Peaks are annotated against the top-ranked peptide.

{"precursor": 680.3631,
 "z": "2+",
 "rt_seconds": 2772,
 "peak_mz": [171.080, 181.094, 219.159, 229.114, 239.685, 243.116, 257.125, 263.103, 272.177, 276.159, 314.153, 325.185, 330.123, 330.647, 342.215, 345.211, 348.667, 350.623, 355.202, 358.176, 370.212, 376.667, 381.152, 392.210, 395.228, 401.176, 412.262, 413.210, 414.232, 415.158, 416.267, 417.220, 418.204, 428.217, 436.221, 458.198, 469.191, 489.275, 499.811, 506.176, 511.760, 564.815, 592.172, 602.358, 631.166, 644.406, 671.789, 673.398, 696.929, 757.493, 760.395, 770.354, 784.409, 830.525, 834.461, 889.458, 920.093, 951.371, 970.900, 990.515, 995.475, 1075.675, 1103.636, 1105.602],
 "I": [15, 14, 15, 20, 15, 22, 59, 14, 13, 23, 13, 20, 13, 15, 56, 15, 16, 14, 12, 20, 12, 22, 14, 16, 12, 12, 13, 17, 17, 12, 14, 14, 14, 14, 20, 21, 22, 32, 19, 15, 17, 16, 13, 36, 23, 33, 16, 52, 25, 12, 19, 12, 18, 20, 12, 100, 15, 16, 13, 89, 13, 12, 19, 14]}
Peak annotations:
ion	m/z
y8	889.458
y9	990.515
b3	257.125
y6	673.398
y5	602.358
y4	489.275
b4	370.212
ID: AGQITSEALSNIR (prob. 99%)
Molecular formula: C56H98N18O21 | Intensity explained: 28% | Cleavages seen: 6 of 12 | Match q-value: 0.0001 | Measured neutral mass: 1358.712 Da

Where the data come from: In terms of species, the sample is from Rattus norvegicus. Sample conditions: strain: Sprague-Dawley; material: liver tissue. The protease here was trypsin. MS instrument: impact II.